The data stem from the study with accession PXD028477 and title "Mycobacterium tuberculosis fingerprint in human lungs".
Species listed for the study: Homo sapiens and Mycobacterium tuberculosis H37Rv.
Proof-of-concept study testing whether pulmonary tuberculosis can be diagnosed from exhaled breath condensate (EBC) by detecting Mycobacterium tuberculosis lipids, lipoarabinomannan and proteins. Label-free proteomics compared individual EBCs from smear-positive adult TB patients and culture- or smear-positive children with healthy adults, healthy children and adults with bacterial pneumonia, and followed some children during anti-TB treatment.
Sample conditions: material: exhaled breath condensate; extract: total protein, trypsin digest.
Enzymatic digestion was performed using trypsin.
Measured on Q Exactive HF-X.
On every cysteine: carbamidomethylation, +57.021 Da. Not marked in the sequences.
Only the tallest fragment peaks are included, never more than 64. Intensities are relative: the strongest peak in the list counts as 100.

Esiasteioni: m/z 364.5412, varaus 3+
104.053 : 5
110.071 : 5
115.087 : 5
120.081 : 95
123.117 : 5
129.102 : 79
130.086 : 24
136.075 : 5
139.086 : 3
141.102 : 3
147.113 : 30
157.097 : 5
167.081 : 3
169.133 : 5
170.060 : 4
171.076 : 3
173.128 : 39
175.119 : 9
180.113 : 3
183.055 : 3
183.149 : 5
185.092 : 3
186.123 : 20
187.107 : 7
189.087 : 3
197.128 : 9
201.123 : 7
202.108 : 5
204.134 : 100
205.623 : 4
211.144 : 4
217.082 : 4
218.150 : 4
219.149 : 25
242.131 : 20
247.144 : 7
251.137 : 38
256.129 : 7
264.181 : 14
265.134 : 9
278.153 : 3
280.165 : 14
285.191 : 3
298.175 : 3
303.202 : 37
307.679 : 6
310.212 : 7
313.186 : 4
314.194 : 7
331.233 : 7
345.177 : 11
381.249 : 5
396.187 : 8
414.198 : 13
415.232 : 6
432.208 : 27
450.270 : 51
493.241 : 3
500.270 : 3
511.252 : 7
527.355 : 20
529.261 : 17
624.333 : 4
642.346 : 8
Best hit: N[Deamidated]TKSPLFVGK
P(correct): 0.99
Modifications: deamidation on N1; Elemental formula: C50H82N12O15; Calculated monoisotopic mass: 1090.6023 Da; Bonds covered: 8 of 9; Protein match: Alpha-1-antiproteinase (SERPINA1, P34955); Location: 400-409; Protein's organism: Bos taurus; Neutral mass: 1090.602 Da; Order not fixed by the main ion series: N1-T2
Matched peaks:
104.053 : 5 [unknown]
110.071 : 5 [unknown]
115.087 : 5 [unknown]
120.081 : 95 [imm(F)]
123.117 : 5 [unknown]
129.102 : 79 [y1-H2O]
130.086 : 24 [y1-NH3]
136.075 : 5 [unknown]
139.086 : 3 [unknown]
141.102 : 3 [unknown]
147.113 : 30 [y1]
157.097 : 5 [VG internal]
167.081 : 3 [SP-H2O internal]
169.133 : 5 [unknown]
170.060 : 4 [unknown]
171.076 : 3 [unknown]
173.128 : 39 [unknown]
175.119 : 9 [unknown]
180.113 : 3 [unknown]
183.055 : 3 [unknown]
183.149 : 5 [PL-CO internal]
185.092 : 3 [SP internal]
186.123 : 20 [y2-H2O]
187.107 : 7 [y2-NH3]
189.087 : 3 [a2]
197.128 : 9 [unknown]
201.123 : 7 [unknown]
202.108 : 5 [unknown]
204.134 : 100 [y2]
205.623 : 4 [unknown]
211.144 : 4 [PL internal]
217.082 : 4 [b2]
218.150 : 4 [unknown]
219.149 : 25 [FV-CO internal]
242.131 : 20 [unknown]
247.144 : 7 [FV internal]
251.137 : 38 [unknown]
256.129 : 7 [b5-H2O++]
264.181 : 14 [unknown]
265.134 : 9 [b5++]
278.153 : 3 [unknown]
280.165 : 14 [SPL-H2O internal]
285.191 : 3 [y3-H2O]
298.175 : 3 [SPL internal]
303.202 : 37 [y3]
307.679 : 6 [unknown]
310.212 : 7 [unknown]
313.186 : 4 [KSP internal]
314.194 : 7 [unknown]
331.233 : 7 [unknown]
345.177 : 11 [b3]
381.249 : 5 [unknown]
396.187 : 8 [unknown]
414.198 : 13 [b4-H2O]
415.232 : 6 [unknown]
432.208 : 27 [b4]
450.270 : 51 [y4]
493.241 : 3 [unknown]
500.270 : 3 [unknown]
511.252 : 7 [b5-H2O]
527.355 : 20 [unknown]
529.261 : 17 [b5]
624.333 : 4 [b6-H2O]
642.346 : 8 [b6]